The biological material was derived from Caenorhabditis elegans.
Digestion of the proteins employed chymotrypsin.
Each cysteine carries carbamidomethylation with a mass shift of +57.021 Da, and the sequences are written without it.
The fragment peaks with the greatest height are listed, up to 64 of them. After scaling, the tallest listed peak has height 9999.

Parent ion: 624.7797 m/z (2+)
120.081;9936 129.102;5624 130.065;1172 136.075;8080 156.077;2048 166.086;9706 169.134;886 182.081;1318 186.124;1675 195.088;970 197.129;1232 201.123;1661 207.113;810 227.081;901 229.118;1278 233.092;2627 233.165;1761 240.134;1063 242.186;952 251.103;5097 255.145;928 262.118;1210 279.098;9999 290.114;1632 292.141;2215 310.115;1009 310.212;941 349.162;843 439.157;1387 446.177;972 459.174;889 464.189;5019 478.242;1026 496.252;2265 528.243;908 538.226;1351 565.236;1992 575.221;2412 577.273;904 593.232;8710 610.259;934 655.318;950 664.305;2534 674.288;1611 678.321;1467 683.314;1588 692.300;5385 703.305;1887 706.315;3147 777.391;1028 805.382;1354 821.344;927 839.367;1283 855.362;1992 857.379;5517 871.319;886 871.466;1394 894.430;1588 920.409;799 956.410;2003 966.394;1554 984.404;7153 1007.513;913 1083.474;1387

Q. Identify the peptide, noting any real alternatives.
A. YDLPGHGDEVF
Assignment confidence: confident, 99%
Other candidates: none close

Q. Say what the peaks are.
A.
279.098 → b(2)+
120.081 → F immonium
166.086 → y(1)+
593.232 → internal-PGHGDE
136.075 → Y immonium
984.404 → b(9)+
857.379 → y(8)+
251.103 → a(2)+
464.189 → internal-PGHGD
292.141 → internal-PGH
956.410 → a(9)+
855.362 → b(8)+
703.305 → y(6)+
201.123 → internal-DL-CO
683.314 → b(6)+
966.394 → b(9)-H2O+
439.157 → internal-HGDE
1083.474 → b(10)+
839.367 → y(8)-H2O+
229.118 → internal-DL
310.115 → internal-HGD
195.088 → internal-GH
655.318 → a(6)+
528.243 → b(5)-H2O+
349.162 → internal-PGHG

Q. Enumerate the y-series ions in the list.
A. y1, y6 and y8.

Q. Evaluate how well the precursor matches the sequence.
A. The theoretical value, m/z 624.7802, yields a relative error of -0.8 ppm.

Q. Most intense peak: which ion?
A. The signal at m/z 279.098 corresponds to b(2)+, namely the first 2 residues (YD), charge 1+.